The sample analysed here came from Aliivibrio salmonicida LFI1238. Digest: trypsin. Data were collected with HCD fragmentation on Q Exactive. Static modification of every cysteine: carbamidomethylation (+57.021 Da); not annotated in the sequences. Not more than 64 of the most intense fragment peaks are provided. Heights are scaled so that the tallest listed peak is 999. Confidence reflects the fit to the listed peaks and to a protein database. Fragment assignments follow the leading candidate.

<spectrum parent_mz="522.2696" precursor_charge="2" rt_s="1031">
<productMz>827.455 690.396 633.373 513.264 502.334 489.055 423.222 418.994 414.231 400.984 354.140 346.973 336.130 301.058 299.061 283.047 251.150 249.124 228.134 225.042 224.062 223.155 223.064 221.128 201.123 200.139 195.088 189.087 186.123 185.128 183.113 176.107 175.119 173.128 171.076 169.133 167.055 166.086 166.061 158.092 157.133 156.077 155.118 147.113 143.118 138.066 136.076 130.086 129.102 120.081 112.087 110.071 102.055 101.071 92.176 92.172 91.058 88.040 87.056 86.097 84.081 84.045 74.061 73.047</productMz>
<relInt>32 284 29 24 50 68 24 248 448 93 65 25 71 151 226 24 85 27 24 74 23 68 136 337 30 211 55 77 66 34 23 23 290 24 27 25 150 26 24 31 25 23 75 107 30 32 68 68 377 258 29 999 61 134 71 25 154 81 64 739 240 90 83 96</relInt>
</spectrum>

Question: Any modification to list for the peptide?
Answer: No, none to report.

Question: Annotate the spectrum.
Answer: 175.119 is y1 +R, 502.334 is y4 +TLL, 633.373 is y5 +M, 690.396 is y6 +G, 827.455 is y7 +H, 414.231 is y7++, 354.140 is b3 +SEH, 158.092 is y1-NH3, 336.130 is b3-H2O, 189.087 is a2, 513.264 is p-H2O++, 195.088 is internal HG, 74.061 is imm(T), 84.045 is imm(E-H2O), 86.097 is imm(L/I), 102.055 is imm(E), 110.071 is imm(H), 112.087 is imm(R-NH3)

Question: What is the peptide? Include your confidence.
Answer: SEHGMTLLR
Confidence in the match: near certain
Other contenders: none